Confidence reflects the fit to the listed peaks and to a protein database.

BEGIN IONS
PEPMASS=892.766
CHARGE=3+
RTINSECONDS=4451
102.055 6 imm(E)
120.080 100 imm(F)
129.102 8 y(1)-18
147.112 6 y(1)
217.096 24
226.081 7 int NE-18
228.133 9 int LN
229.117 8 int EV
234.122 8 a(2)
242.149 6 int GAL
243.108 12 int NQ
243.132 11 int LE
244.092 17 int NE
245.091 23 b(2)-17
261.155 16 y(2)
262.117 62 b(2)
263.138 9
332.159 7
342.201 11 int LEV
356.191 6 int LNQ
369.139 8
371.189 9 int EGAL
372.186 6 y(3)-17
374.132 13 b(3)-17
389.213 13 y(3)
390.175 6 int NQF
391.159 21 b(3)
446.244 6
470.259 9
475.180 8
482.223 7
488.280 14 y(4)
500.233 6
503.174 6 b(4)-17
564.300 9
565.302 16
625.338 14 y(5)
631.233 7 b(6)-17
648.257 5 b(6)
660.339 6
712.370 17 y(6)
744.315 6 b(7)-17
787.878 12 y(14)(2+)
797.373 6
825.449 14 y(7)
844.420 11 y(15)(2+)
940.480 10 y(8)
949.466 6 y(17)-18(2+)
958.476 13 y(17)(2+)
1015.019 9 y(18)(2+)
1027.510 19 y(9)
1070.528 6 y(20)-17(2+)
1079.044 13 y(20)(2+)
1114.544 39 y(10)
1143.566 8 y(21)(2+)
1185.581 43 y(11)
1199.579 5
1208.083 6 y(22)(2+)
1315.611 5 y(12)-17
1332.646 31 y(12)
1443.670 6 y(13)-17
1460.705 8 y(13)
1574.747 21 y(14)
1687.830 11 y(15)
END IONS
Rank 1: FNEEGALEVLNQFASSDLSHVQNK
Match confidence: 99%
Lower-ranked matches: none found
Monoisotopic mass: 2675.2827 Da; Intensity explained: 86%; Cleavages seen: 20 of 23; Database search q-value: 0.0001; Observed mass: 2675.276 Da

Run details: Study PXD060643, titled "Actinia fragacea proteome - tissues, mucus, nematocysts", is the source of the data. Biological source: Actinia fragacea. The sample: extract: SDT buffer protein extract, trypsin digest. Digested with trypsin. Recorded with HCD fragmentation (instrument: Q Exactive HF).